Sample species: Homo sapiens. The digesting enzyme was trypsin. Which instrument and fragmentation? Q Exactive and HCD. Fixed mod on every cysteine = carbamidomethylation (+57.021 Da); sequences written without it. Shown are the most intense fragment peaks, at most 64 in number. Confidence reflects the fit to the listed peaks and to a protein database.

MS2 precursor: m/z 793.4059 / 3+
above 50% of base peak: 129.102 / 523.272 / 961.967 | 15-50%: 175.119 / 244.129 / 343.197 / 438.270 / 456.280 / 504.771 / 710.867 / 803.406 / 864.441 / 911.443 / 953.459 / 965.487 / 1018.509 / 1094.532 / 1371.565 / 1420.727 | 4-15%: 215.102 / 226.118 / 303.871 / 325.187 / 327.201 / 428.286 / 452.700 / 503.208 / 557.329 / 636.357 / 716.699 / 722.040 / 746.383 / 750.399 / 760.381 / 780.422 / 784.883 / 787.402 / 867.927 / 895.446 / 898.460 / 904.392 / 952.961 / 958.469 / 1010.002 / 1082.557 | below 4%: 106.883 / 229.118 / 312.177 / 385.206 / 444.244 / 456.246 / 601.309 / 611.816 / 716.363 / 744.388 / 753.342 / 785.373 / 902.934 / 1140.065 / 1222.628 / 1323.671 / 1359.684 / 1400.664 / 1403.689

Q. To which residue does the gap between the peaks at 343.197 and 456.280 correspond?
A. gap=113.083; residue=leucine or isoleucine (L/I); residue mass=113.084

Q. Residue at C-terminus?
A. Arginine, symbol R.

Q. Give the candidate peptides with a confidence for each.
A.
  VDKITSENAPTKETNNIPNHR	very high, 99%

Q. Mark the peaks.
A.
ion	m/z
y(17)^2	961.97
y(4)	523.27
y(18)^2	1018.51
b(4)	456.28
y(16)^2	911.44
y(12)^2	710.87
y(8)	965.49
y(12)	1420.73
internal DK	244.13
y(17)-NH3^2	953.46
b(4)-H2O	438.27
y(9)	1094.53
b(3)	343.20
y(7)	864.44
y(1)	175.12
y(14)^2	803.41
y(19)^3	722.04
b(3)-H2O	325.19
y(18)-NH3^2	1010.00
y(13)^2	746.38
y(5)	636.36
y(17)-H2O^2	952.96
y(15)^2	867.93
b(5)	557.33
parent-H2O^3	787.40
y(20)^3	760.38
y(19)^2	1082.56
y(6)	750.40
internal PTK	327.20
b(2)	215.10
a(4)	428.29
y(10)	1222.63
internal PTKE	456.25
y(2)	312.18
y(11)	1323.67
y(16)-NH3^2	902.93
y(12)-NH3	1403.69
y(20)^2	1140.07
y(10)^2	611.82